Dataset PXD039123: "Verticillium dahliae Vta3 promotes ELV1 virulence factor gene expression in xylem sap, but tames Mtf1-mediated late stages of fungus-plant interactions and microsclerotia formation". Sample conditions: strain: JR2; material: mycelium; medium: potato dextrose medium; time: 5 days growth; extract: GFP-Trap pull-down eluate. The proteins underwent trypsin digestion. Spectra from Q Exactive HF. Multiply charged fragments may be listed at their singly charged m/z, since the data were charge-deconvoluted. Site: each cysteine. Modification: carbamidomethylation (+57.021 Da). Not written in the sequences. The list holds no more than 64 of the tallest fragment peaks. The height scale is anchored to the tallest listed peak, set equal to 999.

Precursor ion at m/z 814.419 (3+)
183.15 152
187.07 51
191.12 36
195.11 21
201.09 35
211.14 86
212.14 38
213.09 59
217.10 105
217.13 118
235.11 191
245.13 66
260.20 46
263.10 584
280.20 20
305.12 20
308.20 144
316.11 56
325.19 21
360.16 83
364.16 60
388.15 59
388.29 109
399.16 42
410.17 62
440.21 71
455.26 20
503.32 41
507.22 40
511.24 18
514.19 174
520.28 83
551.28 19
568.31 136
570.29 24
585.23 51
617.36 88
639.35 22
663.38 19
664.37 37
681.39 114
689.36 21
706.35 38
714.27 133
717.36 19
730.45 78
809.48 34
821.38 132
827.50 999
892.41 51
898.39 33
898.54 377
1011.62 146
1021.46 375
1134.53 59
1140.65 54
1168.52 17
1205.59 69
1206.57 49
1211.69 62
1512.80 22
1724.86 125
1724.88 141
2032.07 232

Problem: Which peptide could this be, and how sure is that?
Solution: FDFPPLPDWDAEIAPLNDKLK
Match probability: 0.99
Close rivals: n/a

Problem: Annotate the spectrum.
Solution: {"y2": 260.20, "y3": 388.29, "y4": 503.32, "y5": 617.36, "y6": 730.45, "y7": 827.50, "y8": 898.54, "y9": 1011.62, "y10": 1140.65, "y11": 1211.69, "y13": 1512.80, "y15": 1724.88, "y18": 2032.07, "b2": 263.10, "b3": 410.17, "b4": 507.22, "b6": 717.36, "y7-H2O": 809.48, "a2": 235.11, "a6": 689.36, "int. PL-CO": 183.15, "int. DA": 187.07, "int. PP": 195.11, "int. AE": 201.09, "int. PL": 211.14, "int. PD": 213.09, "int. FP-CO": 217.13, "int. FP": 245.13, "int. PPL": 308.20, "int. DAE": 316.11, "int. PLN": 325.19, "int. DFP": 360.16, "int. PDW": 399.16, "int. PLND": 440.21, "int. FPPL": 455.26, "int. PDWD": 514.19, "int. PPLPD": 520.28, "int. PLNDK": 568.31, "int. PDWDA": 585.23, "int. PLNDKL": 681.39, "int. PDWDAE": 714.27}